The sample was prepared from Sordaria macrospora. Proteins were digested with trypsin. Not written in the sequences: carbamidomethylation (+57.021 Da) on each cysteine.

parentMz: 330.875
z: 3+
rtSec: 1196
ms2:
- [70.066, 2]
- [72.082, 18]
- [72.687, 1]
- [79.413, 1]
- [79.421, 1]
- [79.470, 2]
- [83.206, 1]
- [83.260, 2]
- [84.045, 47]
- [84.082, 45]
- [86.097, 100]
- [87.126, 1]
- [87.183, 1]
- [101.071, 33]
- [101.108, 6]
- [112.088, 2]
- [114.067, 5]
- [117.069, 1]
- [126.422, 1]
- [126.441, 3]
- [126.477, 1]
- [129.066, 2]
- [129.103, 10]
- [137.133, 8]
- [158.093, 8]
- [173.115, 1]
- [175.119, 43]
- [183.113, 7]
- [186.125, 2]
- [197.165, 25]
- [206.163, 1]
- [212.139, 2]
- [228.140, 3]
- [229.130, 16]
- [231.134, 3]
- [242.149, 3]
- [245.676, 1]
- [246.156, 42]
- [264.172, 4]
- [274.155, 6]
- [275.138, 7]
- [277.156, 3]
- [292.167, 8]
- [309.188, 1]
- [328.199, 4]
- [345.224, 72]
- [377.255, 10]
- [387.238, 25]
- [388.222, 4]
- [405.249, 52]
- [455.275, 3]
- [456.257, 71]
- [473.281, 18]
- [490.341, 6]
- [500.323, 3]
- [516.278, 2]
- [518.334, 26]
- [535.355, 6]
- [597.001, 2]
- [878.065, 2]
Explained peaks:
mz,ion
175.119,y1 +R
246.156,y2 +A
345.224,y3 +V
173.115,y3^2
473.281,y4 +Q
292.167,b2 +KY
405.249,b3 +I
518.334,b4 +I
158.093,y1-NH3
229.130,y2-NH3
328.199,y3-NH3
455.275,y4-H2O
456.257,y4-NH3
274.155,b2-H2O
275.138,b2-NH3
387.238,b3-H2O
388.222,b3-NH3
500.323,b4-H2O
101.108,a1
264.172,a2
377.255,a3
490.341,a4
242.149,int(IQ)
277.156,int(YI)
72.082,immonium V
84.045,immonium Q-NH3
84.082,immonium K-NH3
86.097,immonium L/I
101.071,immonium Q
112.088,immonium R-NH3
Putative peptide: KYIIQVAR [very high, 99%]
Formula: C46H79N13O11 | Calculated mass: 989.6022 Da | Explained intensity: 87% | Bonds covered: 6 of 7 | Source protein: Glycosyl transferase family 1 domain-containing protein (SMACR_05699, A0A8S8ZNX9) | Taxon: Sordaria macrospora